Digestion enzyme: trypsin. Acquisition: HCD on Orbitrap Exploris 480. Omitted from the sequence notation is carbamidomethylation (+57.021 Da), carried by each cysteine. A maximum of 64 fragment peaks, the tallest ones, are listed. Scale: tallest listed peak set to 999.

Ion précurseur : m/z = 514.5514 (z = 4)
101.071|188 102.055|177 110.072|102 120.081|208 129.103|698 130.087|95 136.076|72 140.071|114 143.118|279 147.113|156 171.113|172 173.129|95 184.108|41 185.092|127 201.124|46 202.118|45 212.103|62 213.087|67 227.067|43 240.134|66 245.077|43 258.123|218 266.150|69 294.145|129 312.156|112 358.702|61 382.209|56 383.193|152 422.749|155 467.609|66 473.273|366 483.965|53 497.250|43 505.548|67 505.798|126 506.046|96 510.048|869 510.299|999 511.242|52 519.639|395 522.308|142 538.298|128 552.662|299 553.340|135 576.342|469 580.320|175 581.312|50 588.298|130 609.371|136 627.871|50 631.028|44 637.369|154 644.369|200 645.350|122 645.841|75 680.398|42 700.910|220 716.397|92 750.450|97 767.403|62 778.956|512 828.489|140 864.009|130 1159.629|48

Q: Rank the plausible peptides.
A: QTVAVGVIKSVEKKDPTGAK (prob. 0.99)

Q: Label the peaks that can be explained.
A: 101.071 = a1, 102.055 = imm E, 129.103 = y1-18, 130.087 = y1-17, 143.118 = VA-28 internal, 147.113 = y1, 171.113 = VA internal, 201.124 = y2-17, 202.118 = a2, 212.103 = b2-18, 213.087 = b2-17, 312.156 = b3-17, 358.702 = y7^2+, 382.209 = b4-18, 383.193 = b4-17, 422.749 = y8^2+, 467.609 = y13^3+, 473.273 = y5, 510.048 = p-18^4+, 510.299 = p-17^4+, 519.639 = y15^3+, 538.298 = b6-18, 552.662 = y16^3+, 576.342 = y17^3+, 580.320 = y11^2+, 588.298 = y6, 637.369 = b7-18, 644.369 = y12^2+, 700.910 = y13^2+, 716.397 = y7, 750.450 = y14^2+, 778.956 = y15^2+, 828.489 = y16^2+, 864.009 = y17^2+, 1159.629 = y11